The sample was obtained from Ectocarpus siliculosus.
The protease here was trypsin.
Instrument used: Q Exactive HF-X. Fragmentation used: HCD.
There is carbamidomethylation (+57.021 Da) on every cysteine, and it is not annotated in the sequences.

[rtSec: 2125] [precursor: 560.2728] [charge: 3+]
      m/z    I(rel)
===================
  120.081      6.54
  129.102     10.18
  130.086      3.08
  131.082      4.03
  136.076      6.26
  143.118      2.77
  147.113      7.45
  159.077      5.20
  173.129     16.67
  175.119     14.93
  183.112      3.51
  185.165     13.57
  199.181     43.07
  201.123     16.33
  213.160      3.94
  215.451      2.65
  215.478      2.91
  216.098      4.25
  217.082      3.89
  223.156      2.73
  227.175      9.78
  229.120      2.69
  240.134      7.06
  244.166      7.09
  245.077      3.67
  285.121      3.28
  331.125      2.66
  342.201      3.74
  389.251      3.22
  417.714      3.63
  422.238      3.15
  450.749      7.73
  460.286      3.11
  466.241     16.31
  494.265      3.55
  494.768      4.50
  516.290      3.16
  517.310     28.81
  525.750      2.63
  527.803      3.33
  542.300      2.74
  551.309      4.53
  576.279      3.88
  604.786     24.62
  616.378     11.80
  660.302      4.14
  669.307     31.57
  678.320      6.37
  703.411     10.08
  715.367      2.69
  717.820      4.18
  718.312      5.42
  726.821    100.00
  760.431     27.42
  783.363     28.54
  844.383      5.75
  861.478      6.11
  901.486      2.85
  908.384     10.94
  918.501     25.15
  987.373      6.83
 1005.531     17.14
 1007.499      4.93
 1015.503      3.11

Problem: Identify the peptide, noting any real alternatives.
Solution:
#1 LLDEGTSERPDYQR (confident)

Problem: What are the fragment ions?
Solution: internal GT-CO (131.08), immonium Y (136.08), internal GT (159.08), y1 (175.12), a2 (199.18), internal SE (217.08), b2 (227.18), internal LD (229.12), internal DE (245.08), b3 (342.20), y6++ (417.71), y3 (466.24), y8++ (525.75), y9++ (576.28), y10++ (604.79), y11++ (669.31), y5 (678.32), y12-H2O++ (717.82), y12-NH3++ (718.31), y12++ (726.82), y13++ (783.36)
Likely co-fragmented peptide: LSGTGSVGATIR [z=2] - b2 (201.12), y3 (389.25), y4 (460.29), y5 (517.31), y6 (616.38), y7 (703.41), y8 (760.43), y9 (861.48), y10 (918.50), y11 (1005.53)